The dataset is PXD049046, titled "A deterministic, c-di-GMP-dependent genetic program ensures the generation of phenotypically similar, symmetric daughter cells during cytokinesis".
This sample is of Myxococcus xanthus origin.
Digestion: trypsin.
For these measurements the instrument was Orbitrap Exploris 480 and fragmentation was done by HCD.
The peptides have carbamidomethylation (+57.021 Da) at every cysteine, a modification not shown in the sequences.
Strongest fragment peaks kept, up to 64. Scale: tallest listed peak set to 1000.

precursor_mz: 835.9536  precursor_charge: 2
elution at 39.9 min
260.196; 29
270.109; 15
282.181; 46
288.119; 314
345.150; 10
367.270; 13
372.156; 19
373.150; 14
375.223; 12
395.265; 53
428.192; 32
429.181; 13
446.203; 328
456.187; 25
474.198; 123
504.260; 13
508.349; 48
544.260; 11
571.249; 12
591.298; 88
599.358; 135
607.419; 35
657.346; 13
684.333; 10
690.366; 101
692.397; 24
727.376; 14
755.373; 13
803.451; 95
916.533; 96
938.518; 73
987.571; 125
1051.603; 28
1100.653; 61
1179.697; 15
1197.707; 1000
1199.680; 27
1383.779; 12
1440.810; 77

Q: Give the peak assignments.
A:
260.20  y2 +IK
375.22  y3 +D
504.26  y4 +E
591.30  y5 +S
690.37  y6 +V
803.45  y7 +I
916.53  y8 +L
987.57  y9 +A
1100.65  y10 +L
1197.71  y11 +P
599.36  y11^2
1383.78  y12 +W
692.40  y12^2
1440.81  y13 +G
288.12  b3 +TEG
474.20  b4 +W
571.25  b5 +P
684.33  b6 +L
755.37  b7 +A
1179.70  y11-H2O
270.11  b3-H2O
456.19  b4-H2O
446.20  a4
727.38  a7
282.18  internal-PLA
373.15  internal-EGW
395.27  internal-PLAL
508.35  internal-PLALI
607.42  internal-PLALIV

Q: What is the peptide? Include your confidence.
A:
- TEGWPLALIVSEDIK (99%)

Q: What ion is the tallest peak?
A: The identity of the m/z 1197.707 peak is y11: the last 11 residues (PLALIVSEDIK), charge 1+.

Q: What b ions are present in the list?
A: b3, b4, b5, b6 and b7.